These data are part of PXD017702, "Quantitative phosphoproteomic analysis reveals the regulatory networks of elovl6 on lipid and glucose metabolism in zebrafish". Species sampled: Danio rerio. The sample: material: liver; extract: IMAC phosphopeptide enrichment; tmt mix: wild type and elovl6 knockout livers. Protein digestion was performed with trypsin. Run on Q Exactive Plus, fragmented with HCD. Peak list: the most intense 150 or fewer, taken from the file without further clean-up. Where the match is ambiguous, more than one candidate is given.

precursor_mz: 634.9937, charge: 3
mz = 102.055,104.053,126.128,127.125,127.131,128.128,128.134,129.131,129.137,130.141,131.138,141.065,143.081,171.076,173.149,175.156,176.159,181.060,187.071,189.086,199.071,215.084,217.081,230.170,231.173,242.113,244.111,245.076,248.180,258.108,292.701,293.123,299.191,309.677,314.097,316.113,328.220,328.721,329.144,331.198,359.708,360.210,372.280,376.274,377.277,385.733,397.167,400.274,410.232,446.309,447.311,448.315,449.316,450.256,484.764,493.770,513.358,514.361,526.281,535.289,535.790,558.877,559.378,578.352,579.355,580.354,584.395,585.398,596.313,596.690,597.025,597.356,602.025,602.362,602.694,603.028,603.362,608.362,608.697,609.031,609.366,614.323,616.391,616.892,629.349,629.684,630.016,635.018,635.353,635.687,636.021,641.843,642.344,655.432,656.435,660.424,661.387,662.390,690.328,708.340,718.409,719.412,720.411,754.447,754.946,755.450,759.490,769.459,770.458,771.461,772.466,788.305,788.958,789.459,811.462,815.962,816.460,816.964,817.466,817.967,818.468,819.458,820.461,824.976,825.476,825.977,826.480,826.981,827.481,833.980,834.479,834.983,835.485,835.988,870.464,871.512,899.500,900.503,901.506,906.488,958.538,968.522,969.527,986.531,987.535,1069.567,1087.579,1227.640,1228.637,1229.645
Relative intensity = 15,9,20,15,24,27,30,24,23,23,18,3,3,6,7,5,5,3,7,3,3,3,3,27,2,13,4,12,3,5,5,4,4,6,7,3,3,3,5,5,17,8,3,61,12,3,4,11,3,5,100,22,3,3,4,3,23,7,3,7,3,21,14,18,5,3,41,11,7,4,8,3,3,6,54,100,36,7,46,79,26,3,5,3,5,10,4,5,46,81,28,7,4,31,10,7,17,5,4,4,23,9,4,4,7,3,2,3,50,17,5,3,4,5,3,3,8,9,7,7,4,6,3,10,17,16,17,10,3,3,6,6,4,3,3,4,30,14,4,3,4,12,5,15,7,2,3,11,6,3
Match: [TMT6plex]-GILAADESTGT[Phospho]MAK[TMT6plex]
Assignment confidence: 0.99
Modified residues: a TMT 6/10/11-plex tag on the N-terminus, phosphorylation on T11 and a TMT 6/10/11-plex tag on K14
Formula: C72[13C]8H138N17[15N]2O29PS
Calculated monoisotopic mass: 1901.9575 Da
Error: +0.9 ppm
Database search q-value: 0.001
Protein match: Fructose-bisphosphate aldolase B (aldob, Q8JH71)
Neutral mass: 1901.959 Da
Order taken from the database: G1-I2, G10-T11
Interpreted peaks:
* 102.055 = imm(E)
* 104.053 = imm(M)
* 126.128 = reporter
* 127.125 = reporter
* 127.131 = reporter
* 128.128 = reporter
* 128.134 = reporter
* 129.131 = reporter
* 129.137 = reporter
* 130.141 = reporter
* 131.138 = reporter
* 143.081 = internal AA
* 171.076 = internal ST-H2O
* 187.071 = internal AD
* 189.086 = internal ST
* 199.071 = internal ES-H2O
* 217.081 = internal ES
* 230.170 = intact tag
* 231.173 = intact tag isotope
* 245.076 = internal DE
* 258.108 = internal AAD
* 316.113 = internal ADE
* 331.198 = y4-H3PO4²⁺
* 359.708 = y5-H3PO4²⁺
* 360.210 = y5-H3PO4²⁺ isotope
* 372.280 = a2
* 376.274 = y1
* 377.277 = y1 isotope
* 400.274 = b2
* 410.232 = y6-H3PO4²⁺
* 447.311 = y2
* 448.315 = y2 isotope
* 449.316 = y2 2nd isotope
* 513.358 = b3
* 514.361 = b3 isotope
* 578.352 = y3
* 579.355 = y3 isotope
* 580.354 = y3 2nd isotope
* 584.395 = b4
* 585.398 = b4 isotope
* 655.432 = b5
* 656.435 = b5 isotope
* 661.387 = y4-H3PO4
* 662.390 = y4-H3PO4 isotope
* 718.409 = y5-H3PO4
* 719.412 = y5-H3PO4 isotope
* 720.411 = y5-H3PO4 2nd isotope
* 770.458 = b6
* 771.461 = b6 isotope
* 772.466 = b6 2nd isotope
* 819.458 = y6-H3PO4
* 820.461 = y6-H3PO4 isotope
* 899.500 = b7
* 900.503 = b7 isotope
* 901.506 = b7 2nd isotope
* 906.488 = y7-H3PO4
* 958.538 = a8
* 968.522 = b8-H2O
* 969.527 = b8-H2O isotope
* 986.531 = b8
* 987.535 = b8 isotope
* 1069.567 = b9-H2O
* 1087.579 = b9
* 1227.640 = b11-H3PO4
* 1228.637 = b11-H3PO4 isotope
* 1229.645 = b11-H3PO4 2nd isotope